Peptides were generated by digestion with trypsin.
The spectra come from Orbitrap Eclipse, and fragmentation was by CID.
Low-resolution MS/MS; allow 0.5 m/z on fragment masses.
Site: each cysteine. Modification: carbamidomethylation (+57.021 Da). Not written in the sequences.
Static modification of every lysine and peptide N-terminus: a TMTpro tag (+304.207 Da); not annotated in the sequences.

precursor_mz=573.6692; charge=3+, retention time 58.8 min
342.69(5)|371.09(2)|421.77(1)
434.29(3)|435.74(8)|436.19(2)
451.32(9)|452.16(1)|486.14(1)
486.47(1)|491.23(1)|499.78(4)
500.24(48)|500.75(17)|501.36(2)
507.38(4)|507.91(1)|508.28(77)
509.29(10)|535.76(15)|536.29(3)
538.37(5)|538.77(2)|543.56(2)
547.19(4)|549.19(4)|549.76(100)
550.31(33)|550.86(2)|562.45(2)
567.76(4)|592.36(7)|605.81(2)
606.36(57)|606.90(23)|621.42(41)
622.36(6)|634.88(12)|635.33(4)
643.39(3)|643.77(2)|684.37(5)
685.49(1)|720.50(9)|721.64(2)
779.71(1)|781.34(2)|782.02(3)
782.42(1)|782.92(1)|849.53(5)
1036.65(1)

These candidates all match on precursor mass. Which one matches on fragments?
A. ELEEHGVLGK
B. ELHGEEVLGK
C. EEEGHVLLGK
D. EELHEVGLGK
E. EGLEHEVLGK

B, peptide ELHGEEVLGK. For the b and y ions, the match counts are 11 for A, 16 for B, 9 for C, 8 for D and 13 for E.

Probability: 99%
Fragment annotation: 342.69 is b(3)++, 435.74 is b(5)++, 451.32 is y(1), 452.16 is y(1) isotope, 500.24 is b(6)++, 508.28 is y(2), 509.29 is y(2) isotope, 547.19 is b(2), 549.76 is b(7)++, 606.36 is b(8)++, 621.42 is y(3), 622.36 is y(3) isotope, 643.39 is y(9)++, 684.37 is b(3), 685.49 is b(3) isotope, 720.50 is y(4), 721.64 is y(4) isotope, 849.53 is y(5)